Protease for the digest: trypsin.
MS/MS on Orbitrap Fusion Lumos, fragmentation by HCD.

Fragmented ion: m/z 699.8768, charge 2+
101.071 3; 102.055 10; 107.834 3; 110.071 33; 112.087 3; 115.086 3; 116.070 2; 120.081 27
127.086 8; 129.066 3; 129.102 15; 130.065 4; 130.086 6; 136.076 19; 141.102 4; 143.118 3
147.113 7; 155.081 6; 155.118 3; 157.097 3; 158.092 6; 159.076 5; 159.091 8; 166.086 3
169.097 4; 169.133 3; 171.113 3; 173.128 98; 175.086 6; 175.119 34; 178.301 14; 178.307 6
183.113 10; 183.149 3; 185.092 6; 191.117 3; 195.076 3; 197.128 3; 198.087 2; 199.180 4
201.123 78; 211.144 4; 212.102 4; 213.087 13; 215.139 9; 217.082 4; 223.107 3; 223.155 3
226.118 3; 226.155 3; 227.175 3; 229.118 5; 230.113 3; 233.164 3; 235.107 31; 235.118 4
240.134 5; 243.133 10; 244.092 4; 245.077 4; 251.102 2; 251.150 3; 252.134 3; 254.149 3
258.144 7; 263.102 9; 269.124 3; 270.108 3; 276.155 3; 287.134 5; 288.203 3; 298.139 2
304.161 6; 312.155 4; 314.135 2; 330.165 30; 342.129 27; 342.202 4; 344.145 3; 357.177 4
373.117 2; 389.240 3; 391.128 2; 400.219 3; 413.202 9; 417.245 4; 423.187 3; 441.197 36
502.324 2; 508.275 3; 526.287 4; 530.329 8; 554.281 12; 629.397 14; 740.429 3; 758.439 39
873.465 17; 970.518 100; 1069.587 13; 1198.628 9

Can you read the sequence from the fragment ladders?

The precursor ion at m/z 699.8768 carries charge 2+, so its neutral mass is 1397.739 Da.

The y ions, taken from the C-terminus, build up from water plus a proton (19.018):
y1 175.119: +156.101 = R
y2 304.161: +129.042 = E
y3 417.245: +113.084 = L/I
y4 530.329: +113.084 = L/I
y5 629.397: +99.068 = V
y6 758.439: +129.042 = E
y7 873.465: +115.026 = D
y8 970.518: +97.053 = P
y9 1069.587: +99.069 = V
y10 1198.628: +129.041 = E
MH+ - last y ion: 200.12 = a gap that may be L/I + S, or T + V (this step gives no order)

b ladder from the N-terminus, baseline proton = 1.007:
b2 201.123: +200.116 = a gap that may be L/I + S, or T + V (this step gives no order)
b3 330.165: +129.042 = E
b5 526.287: +196.122 = a gap that may be P + V (this step gives no order)

These steps get as far as [gap 200.116]EVPDEVLLER, leaving the gaps open. L is written for L/I.

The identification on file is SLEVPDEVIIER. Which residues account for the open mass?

Gap 200.116 -> SL (200.116)
Its calculated mass is 1397.740 Da, and the precursor gives 1397.739.

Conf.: 0.99
Identified fragments:
175.119 y1+
304.161 y2+
417.245 y3+
530.329 y4+
629.397 y5+
758.439 y6+
873.465 y7+
970.518 y8+
1069.587 y9+
1198.628 y10+
201.123 b2+
330.165 b3+
526.287 b5+
158.092 y1-NH3+
287.134 y2-NH3+
400.219 y3-NH3+
740.429 y6-H2O+
183.113 b2-H2O+
312.155 b3-H2O+
508.275 b5-H2O+
173.128 a2+
169.133 VP-CO internal
185.092 PD-CO internal
197.128 VP internal
199.180 II-CO internal
213.087 PD internal
215.139 LE-CO internal
217.082 DE-CO internal
227.175 II internal
229.118 EV internal
243.133 LE internal
245.077 DE internal
342.129 PDE internal
342.202 LEV internal
344.145 DEV internal
441.197 EVPD internal
554.281 PDEVI internal
102.055 immonium E
112.087 immonium R-NH3